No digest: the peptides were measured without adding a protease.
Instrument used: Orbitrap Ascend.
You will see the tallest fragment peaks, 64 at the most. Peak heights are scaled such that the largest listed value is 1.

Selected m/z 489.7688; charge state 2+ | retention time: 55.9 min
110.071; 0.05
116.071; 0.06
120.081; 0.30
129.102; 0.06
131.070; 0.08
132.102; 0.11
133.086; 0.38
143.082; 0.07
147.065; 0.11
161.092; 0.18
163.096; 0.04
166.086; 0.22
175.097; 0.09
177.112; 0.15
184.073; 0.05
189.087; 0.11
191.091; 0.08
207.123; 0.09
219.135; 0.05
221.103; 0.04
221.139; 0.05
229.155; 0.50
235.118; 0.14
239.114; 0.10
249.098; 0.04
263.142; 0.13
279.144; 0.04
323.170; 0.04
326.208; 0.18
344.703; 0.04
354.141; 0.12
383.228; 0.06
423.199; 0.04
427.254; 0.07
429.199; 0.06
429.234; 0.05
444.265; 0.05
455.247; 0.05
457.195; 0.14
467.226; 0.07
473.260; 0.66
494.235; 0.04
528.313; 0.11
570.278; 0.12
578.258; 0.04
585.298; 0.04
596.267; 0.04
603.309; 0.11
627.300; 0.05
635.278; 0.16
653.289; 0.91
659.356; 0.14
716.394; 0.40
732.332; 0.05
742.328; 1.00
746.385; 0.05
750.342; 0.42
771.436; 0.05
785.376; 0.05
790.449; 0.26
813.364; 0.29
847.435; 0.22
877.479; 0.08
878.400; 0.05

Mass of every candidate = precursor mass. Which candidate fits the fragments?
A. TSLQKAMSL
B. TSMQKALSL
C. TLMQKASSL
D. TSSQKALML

D, sequence TSSQKALML.

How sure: almost certain
Peak identities: 132.102 (y1+) | 263.142 (y2+) | 790.449 (y7+) | 877.479 (y8+) | 189.087 (b2+) | 603.309 (b6+) | 716.394 (b7+) | 847.435 (b8+) | 585.298 (b6-H2O+) | 161.092 (a2+)
Likely co-fragmented peptide: THDLEGPPL (2+), giving 229.155 (y2+) | 239.114 (b2+) | 326.208 (y3+) | 354.141 (b3+) | 383.228 (y4+) | 467.226 (b4+) | 596.267 (b5+) | 653.289 (b6+) | 750.342 (b7+)